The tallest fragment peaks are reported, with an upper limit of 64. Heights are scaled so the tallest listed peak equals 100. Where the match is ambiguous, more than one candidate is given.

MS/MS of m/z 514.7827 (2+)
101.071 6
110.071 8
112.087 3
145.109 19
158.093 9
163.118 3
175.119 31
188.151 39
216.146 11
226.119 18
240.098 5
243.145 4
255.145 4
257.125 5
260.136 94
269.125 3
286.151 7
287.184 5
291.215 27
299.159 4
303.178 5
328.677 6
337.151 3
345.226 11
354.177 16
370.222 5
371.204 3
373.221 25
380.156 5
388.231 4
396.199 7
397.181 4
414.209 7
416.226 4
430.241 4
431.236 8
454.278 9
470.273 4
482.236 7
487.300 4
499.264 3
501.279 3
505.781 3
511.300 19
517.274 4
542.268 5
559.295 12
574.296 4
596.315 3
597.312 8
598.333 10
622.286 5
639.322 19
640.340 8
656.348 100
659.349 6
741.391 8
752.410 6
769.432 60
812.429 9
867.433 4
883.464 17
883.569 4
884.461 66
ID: (itraq4)-DLPQQQR (confidence 99%)
PTMs: an iTRAQ 4-plex tag on the N-terminus; Chemical formula: C40[13C]3H73N14[15N]O14; Calculated mass: 1027.5532 Da; Cleavages seen: 6 of 6; Source protein: EF-hand calcium-binding domain-containing protein 5 (Efcab5, A0JP43); Residues: 257-263; Taxon: Mus musculus
Annotation:
101.071 6 immonium Q
110.071 8 unassigned
112.087 3 immonium R-NH3
145.109 19 whole tag
158.093 9 y1-NH3+
163.118 3 unassigned
175.119 31 y1+
188.151 39 unassigned
216.146 11 unassigned
226.119 18 internal-PQ
240.098 5 unassigned
243.145 4 unassigned
255.145 4 unassigned
257.125 5 internal-QQ
260.136 94 b1+
269.125 3 unassigned
286.151 7 y2-NH3+
287.184 5 unassigned
291.215 27 unassigned
299.159 4 unassigned
303.178 5 y2+
328.677 6 y5++
337.151 3 unassigned
345.226 11 a2+
354.177 16 internal-PQQ
370.222 5 unassigned
371.204 3 unassigned
373.221 25 b2+
380.156 5 unassigned
388.231 4 unassigned
396.199 7 unassigned
397.181 4 unassigned
414.209 7 y3-NH3+
416.226 4 unassigned
430.241 4 unassigned
431.236 8 y3+
454.278 9 unassigned
470.273 4 b3+
482.236 7 internal-PQQQ
487.300 4 unassigned
499.264 3 unassigned
501.279 3 unassigned
505.781 3 precursor-H2O++
511.300 19 unassigned
517.274 4 unassigned
542.268 5 y4-NH3+
559.295 12 y4+
574.296 4 unassigned
596.315 3 unassigned
597.312 8 unassigned
598.333 10 b4+
622.286 5 unassigned
639.322 19 y5-NH3+
640.340 8 unassigned
656.348 100 y5+
659.349 6 unassigned
741.391 8 unassigned
752.410 6 y6-NH3+
769.432 60 y6+
812.429 9 unassigned
867.433 4 unassigned
883.464 17 unassigned
883.569 4 unassigned
884.461 66 unassigned

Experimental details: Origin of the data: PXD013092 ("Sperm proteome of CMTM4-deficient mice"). The sample is from Mus musculus. Conditions of this sample: material: sperm; itraq mix: Cmtm4 knockout and wild type. Peptides were generated by digestion with trypsin. The peptides were measured on Q Exactive.